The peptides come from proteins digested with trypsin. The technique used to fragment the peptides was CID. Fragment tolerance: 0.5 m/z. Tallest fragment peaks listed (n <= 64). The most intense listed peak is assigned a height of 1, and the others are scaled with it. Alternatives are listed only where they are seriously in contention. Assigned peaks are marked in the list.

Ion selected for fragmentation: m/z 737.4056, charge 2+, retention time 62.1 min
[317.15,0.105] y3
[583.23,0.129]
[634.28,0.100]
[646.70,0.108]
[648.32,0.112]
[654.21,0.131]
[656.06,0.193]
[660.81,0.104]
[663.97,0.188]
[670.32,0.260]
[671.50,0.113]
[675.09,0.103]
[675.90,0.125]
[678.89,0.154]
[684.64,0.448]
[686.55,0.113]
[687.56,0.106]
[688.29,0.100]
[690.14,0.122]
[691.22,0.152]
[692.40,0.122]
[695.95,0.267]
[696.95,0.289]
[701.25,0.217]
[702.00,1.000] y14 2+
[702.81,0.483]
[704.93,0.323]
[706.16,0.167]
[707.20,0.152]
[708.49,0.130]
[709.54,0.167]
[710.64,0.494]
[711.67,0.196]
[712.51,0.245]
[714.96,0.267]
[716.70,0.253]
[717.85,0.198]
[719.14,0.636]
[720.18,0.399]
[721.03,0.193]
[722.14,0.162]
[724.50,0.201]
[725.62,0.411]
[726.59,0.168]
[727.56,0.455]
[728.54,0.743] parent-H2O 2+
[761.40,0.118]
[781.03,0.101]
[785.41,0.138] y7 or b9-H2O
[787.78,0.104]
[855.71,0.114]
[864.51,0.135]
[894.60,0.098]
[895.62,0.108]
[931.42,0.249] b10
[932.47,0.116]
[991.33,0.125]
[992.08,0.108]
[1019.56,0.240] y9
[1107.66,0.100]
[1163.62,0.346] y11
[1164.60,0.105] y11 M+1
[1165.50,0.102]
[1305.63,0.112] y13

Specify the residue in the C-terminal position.
K, that is, lysine.

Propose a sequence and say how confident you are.
APAAGSSFNQLLGIK (confidence 99%)

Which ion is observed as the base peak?
The peak at m/z 702.00 comes from y14 2+, that is, the last 14 residues (PAAGSSFNQLLGIK), charge 2+.

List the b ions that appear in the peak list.
b10.

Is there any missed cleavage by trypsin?
Missed sites: 0.